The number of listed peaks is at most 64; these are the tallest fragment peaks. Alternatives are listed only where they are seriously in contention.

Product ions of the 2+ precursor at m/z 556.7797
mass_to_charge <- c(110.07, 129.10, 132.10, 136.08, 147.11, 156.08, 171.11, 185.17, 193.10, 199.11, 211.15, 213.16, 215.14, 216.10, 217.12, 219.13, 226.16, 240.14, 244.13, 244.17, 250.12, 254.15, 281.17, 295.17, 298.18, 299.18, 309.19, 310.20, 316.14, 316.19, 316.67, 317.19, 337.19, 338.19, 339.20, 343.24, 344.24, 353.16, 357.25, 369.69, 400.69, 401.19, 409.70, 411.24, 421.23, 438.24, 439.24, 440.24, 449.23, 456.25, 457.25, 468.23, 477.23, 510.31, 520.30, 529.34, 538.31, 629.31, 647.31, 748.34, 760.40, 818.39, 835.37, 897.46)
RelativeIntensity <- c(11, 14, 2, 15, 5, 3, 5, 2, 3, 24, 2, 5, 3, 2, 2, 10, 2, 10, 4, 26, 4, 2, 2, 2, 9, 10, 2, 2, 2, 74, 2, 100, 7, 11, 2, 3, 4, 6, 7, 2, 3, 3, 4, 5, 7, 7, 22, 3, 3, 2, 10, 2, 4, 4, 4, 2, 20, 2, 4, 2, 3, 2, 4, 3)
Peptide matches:
1) TNHIGHTGYL - low, 60%
Peak annotations:
ion	m/z
y1 +L	132.10
y2 +Y	295.17
y6	647.31
y7 +I	760.40
y8 +H	897.46
y8^2	449.23
b2 +TN	216.10
b3 +H	353.16
b8	818.39
b8^2	409.70
y6-H2O	629.31
y8-H2O^2	440.24
b8-H2O^2	400.69
b8-NH3^2	401.19
H immonium	110.07
Y immonium	136.08

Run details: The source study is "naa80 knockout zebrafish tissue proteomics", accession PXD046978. The material is from Danio rerio. The digesting enzyme was trypsin. MS/MS on Orbitrap Exploris 480, fragmentation by HCD.